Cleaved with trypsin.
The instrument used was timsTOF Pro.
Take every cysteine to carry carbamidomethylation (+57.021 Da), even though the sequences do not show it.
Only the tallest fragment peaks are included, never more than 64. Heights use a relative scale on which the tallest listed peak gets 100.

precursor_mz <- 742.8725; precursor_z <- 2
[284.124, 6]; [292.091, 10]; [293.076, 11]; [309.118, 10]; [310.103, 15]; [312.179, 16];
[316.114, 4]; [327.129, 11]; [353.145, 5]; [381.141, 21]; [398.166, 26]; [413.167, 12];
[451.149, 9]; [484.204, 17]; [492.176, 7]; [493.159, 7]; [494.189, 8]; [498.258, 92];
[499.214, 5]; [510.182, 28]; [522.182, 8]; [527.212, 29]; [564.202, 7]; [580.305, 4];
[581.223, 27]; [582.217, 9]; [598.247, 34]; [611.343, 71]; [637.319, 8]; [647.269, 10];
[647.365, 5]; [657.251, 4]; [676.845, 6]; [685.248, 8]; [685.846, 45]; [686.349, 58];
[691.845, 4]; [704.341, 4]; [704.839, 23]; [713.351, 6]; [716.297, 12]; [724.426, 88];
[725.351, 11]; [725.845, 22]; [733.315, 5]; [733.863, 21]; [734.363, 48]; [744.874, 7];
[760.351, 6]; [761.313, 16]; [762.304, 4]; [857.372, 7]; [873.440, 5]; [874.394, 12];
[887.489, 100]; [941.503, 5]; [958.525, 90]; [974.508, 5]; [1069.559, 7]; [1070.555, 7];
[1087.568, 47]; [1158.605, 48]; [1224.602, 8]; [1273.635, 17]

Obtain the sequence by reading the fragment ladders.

The precursor ion (m/z 742.8725, charge 2+) has a neutral mass of 1483.730 Da.

Take water plus a proton (19.018) as the start and read the y series from the C-terminus:
y2 312.179: +293.161 = possibly H + R
y3 498.258: +186.079 = W
y4 611.343: +113.085 = L/I
y5 724.426: +113.083 = L/I
y6 887.489: +163.063 = Y
y7 958.525: +71.036 = A
y8 1087.568: +129.043 = E
y9 1158.605: +71.037 = A
y10 1273.635: +115.030 = D
The gap from the last y ion to the whole peptide (MH+) is 211.10, which corresponds to possibly N + P

b series, read from the N-terminus, beginning at a proton (1.007):
b ion 327.129: +326.122 = possibly Y + Y
b ion 398.166: +71.037 = A
b ion 527.212: +129.046 = E
b ion 598.247: +71.035 = A
b ion 761.313: +163.066 = Y
b ion 874.394: +113.081 = L/I

Sequence with mass gaps: (211.10 Da)DAEAYLLW(293.161 Da). L is written for L/I.

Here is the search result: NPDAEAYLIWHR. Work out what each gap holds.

The gap of 211.10 is NP, calculated 211.096.
The gap of 293.161 is HR, calculated 293.160.
The whole peptide comes to 1483.721 Da, against 1483.730 measured.

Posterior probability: 0.99
Peak identities:
284.124  internal PDA
309.118  b3-H2O
310.103  b3-NH3
312.179  y2
316.114  internal DAE
327.129  b3
381.141  b4-NH3
398.166  b4
413.167  internal PDAE
484.204  internal PDAEA
498.258  y3
499.214  a5
510.182  b5-NH3
527.212  b5
581.223  b6-NH3
598.247  b6
611.343  y4
637.319  y10++
647.269  internal PDAEAY
676.845  y11-H2O++
685.846  y11++
686.349  y11++ iso1
724.426  y5
733.315  a7
733.863  prec-H2O++
761.313  b7
857.372  b8-NH3
874.394  b8
887.489  y6
941.503  y7-NH3
958.525  y7
1069.559  y8-H2O
1070.555  y8-H2O iso1
1087.568  y8
1158.605  y9
1273.635  y10